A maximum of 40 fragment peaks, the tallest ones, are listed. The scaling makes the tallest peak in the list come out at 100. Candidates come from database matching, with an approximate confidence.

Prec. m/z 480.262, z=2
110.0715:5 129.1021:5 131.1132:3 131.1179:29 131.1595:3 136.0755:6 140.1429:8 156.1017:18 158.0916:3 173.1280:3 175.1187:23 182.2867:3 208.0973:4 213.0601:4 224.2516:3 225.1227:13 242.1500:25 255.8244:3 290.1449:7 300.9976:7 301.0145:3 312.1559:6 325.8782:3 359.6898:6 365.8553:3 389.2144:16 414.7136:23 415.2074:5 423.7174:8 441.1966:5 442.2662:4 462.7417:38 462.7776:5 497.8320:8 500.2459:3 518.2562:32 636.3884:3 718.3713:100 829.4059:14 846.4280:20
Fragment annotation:
m/z 158.0916: y1-17
m/z 175.1187: y1
m/z 225.1227: b2-17
m/z 242.1500: b2
m/z 290.1449: y2
m/z 359.6898: y5^2+
m/z 389.2144: y3
m/z 414.7136: y6-18^2+
m/z 415.2074: y6-17^2+
m/z 423.7174: y6^2+
m/z 442.2662: b3
m/z 500.2459: y4-18
m/z 518.2562: y4
m/z 718.3713: y5
m/z 829.4059: y6-17
m/z 846.4280: y6
Putative IDs:
1. LQK[+72.0211]EVDR, probability 90%
Formula: C40H70N12O15 | Calculated monoisotopic mass: 958.5084 Da | Matched intensity: 63% | Residues the ladder does not order: none

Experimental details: In terms of species, the sample is from Frankliniella sp. BIOUG14947-G11. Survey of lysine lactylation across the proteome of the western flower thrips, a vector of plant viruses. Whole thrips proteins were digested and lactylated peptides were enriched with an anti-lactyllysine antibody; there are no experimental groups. Conditions of this sample: material: whole insect; extract: anti-lactyllysine immunoaffinity enrichment. Digestion protease: trypsin. The spectra come from Q Exactive HF, and fragmentation was by HCD.